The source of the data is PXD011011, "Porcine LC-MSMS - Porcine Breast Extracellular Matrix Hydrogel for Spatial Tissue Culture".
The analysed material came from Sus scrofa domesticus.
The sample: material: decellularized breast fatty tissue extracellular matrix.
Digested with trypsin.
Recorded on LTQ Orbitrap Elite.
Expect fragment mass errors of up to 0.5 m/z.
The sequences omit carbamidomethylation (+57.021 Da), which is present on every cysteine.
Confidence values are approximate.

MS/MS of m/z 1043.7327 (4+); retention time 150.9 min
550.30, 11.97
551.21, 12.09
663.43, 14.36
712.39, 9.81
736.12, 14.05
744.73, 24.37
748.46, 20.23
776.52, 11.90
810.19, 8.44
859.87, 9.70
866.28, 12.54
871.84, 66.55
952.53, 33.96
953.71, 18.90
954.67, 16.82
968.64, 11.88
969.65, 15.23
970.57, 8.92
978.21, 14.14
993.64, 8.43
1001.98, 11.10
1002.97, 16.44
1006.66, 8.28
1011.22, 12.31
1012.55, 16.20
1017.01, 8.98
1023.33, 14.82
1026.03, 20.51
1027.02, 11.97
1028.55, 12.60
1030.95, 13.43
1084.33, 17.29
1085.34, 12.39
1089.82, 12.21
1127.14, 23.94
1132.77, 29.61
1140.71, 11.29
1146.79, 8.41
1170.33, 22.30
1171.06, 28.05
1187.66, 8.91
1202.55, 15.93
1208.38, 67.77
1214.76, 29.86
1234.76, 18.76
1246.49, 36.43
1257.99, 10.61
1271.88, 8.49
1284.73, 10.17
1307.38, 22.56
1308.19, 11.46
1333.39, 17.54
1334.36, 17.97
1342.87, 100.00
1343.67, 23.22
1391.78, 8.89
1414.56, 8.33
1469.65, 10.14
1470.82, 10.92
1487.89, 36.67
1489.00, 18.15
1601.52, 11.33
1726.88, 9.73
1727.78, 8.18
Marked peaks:
550.30 → y4+
663.43 → y5+
776.52 → y6+
1006.66 → y8+
1234.76 → y10+
1487.89 → y13+
744.73 → y13++
1002.97 → y18++
748.46 → b12++
978.21 → b17++
1214.76 → b21++
1342.87 → b24++
1391.78 → b25++
1246.49 → b34+++
1470.82 → y13-NH3+
1726.88 → y16-H2O+
1334.36 → b24-H2O++
1489.00 → y13+ isotope
1727.78 → y16-H2O+ isotope
Leading candidate: NHEEEMRDLQNVSTGDVNVEMN(+0.98)AAPGVDLTELLNNM(+15.99)R (prob. 0.35); NHEEEMRDLQNVSTGDVNVEMNAAPGVDLTELLNNM(+15.99)R at M+1 (prob. 0.30); NHEEEMRDLQNVSTGDVN(+0.98)VEMNAAPGVDLTELLNNM(+15.99)R (prob. 0.05)
Observed mass: 4170.902 Da